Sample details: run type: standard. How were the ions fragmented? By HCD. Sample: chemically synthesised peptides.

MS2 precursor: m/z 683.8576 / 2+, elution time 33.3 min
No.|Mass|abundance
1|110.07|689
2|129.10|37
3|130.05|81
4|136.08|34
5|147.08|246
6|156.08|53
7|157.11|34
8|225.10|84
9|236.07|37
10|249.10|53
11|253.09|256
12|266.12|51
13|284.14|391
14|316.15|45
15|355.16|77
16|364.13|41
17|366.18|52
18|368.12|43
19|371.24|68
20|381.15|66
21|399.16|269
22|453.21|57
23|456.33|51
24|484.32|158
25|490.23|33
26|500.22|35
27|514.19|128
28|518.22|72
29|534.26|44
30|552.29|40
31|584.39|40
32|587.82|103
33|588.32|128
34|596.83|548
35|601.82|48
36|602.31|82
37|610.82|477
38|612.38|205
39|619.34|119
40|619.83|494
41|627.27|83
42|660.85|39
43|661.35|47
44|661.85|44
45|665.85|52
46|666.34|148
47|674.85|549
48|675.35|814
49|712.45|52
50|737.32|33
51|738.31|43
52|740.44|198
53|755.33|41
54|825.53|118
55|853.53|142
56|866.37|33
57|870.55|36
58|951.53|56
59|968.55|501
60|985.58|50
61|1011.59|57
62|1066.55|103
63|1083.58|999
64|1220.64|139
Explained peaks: y1 at 147.08, y2 at 284.14, y3 at 399.16, y4 at 514.19, y5 at 627.27, y6 at 755.33, b3 at 371.24, b4 at 484.32, b5 at 612.38, b6 at 740.44, b7 at 853.53, b8 at 968.55, b9 at 1083.58, b10 at 1220.64, b10^2 at 610.82, y1-17 at 130.05, y2-18 at 266.12, y3-18 at 381.15, y6-18 at 737.32, y6-17 at 738.31, y7-17 at 866.37, y8-17^2 at 490.23, b8-17 at 951.53, b9-17 at 1066.55, b10-18^2 at 601.82, b10-17^2 at 602.31, a4 at 456.33, a5 at 584.39, a6 at 712.45, a7 at 825.53, parent-18^2 at 674.85, parent-17^2 at 675.35, internal DH-28 at 225.10, internal DH at 253.09, internal DDH at 368.12, immonium H at 110.07
Top hit: RTLLQQLDDHQ
Match probability: 0.99
Modifications: none
Elemental formula: C57H95N19O20
Monoisotopic mass: 1365.7001 Da
Precursor error: +0.4 ppm
Neutral mass: 1365.701 Da